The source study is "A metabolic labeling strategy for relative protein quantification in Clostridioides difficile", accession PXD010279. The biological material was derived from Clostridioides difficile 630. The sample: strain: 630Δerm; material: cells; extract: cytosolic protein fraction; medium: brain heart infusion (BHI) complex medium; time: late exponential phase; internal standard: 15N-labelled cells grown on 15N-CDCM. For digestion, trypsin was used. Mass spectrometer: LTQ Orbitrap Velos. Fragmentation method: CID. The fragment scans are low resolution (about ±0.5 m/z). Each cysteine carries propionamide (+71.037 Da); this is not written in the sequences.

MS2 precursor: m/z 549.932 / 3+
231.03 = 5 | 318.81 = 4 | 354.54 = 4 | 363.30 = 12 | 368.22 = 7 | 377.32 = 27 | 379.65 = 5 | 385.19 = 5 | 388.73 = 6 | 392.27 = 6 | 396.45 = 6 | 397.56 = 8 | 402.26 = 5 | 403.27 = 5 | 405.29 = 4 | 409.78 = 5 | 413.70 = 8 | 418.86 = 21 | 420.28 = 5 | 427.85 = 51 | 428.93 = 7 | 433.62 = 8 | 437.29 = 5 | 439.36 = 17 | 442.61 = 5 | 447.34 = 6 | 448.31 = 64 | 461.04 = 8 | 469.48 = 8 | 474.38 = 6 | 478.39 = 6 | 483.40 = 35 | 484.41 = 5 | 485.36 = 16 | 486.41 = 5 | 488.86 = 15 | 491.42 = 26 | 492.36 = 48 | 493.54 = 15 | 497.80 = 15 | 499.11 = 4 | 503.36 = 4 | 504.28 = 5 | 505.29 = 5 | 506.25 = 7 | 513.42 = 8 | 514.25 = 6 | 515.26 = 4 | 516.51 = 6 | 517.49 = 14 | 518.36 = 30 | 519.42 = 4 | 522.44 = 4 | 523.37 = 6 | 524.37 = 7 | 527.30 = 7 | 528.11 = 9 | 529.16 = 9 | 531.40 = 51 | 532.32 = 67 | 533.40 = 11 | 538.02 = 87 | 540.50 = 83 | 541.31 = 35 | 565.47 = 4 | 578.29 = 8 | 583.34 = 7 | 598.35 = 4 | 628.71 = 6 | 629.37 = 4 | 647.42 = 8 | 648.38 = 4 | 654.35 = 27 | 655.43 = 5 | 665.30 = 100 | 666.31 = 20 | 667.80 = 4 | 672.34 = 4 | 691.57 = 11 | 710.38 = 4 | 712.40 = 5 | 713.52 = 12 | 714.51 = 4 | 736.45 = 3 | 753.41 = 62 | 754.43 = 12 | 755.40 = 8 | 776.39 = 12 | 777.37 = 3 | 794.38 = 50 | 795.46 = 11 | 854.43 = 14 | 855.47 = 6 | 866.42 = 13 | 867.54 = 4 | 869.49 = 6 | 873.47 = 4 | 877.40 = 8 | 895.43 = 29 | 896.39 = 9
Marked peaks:
  377.32 b8^2
  392.27 y4
  397.56 y8^2
  418.86 b9-18^2
  427.85 b9^2
  439.36 y9-18^2
  448.31 y9^2
  483.40 b10-18^2
  488.86 y10-18^2
  492.36 b10^2
  497.80 y10^2
  532.32 y6-18
  583.34 b6
  654.35 b7
  655.43 b7 iso1
  665.30 y7
  666.31 y7 iso1
  672.34 b14^2
  753.41 b8
  754.43 b8 iso1
  776.39 y8-18
  794.38 y8
  795.46 y8 iso1
  854.43 b9
  855.47 b9 iso1
  877.40 y9-18
  895.43 y9
  896.39 y9 iso1
Peptide: TGHSTVAVTEDGTSTGK (confident, 99%)
Intensity explained: 51%
Backbone bonds with an ion: 7 of 16
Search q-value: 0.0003
Organism: Clostridioides difficile